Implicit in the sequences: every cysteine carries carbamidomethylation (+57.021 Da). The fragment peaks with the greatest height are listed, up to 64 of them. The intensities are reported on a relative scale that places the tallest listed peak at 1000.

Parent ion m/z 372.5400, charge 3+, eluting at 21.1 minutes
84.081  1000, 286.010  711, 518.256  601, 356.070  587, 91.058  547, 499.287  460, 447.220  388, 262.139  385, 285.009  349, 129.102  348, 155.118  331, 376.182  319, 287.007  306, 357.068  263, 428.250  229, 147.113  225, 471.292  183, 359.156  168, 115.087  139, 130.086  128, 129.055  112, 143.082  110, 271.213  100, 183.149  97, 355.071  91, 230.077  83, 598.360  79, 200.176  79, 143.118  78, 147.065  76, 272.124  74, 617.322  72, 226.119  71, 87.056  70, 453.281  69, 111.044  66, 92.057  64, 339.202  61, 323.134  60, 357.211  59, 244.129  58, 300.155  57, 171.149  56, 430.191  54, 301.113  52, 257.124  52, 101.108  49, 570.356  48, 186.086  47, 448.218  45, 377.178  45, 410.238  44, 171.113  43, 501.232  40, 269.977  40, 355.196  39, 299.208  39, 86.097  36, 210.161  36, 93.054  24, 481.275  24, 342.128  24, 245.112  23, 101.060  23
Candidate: KVEAAVAANDK - very strong, 99%
Mods: none; Elemental formula: C47H82N14O17; Monoisotopic mass: 1114.5982 Da; Share of listed intensity explained: 53%; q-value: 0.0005
Identified fragments: y1 = 147.113, y2 = 262.139, y3 = 376.182, y4 = 447.220, y5 = 518.256, y6 = 617.322, b3 = 357.211, b4 = 428.250, b5 = 499.287, b6 = 598.360, y1-18 = 129.102, y1-17 = 130.086, y2-18 = 244.129, y2-17 = 245.112, y3-17 = 359.156, y4-17 = 430.191, y5-17 = 501.232, b2-18 = 210.161, b3-18 = 339.202, b4-18 = 410.238, b5-18 = 481.275, a1 = 101.108, a2 = 200.176, a5 = 471.292, internal AAN = 257.124, internal EAA = 272.124, internal VEA = 300.155, internal AND = 301.113, imm. K-17 = 84.081, imm. N = 87.056

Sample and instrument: Conditions of this sample: organism: human gut metagenome; material: feces; clinical group: idiopathic REM sleep behaviour disorder. Digestion of the proteins employed trypsin. For these measurements the instrument was Q Exactive HF.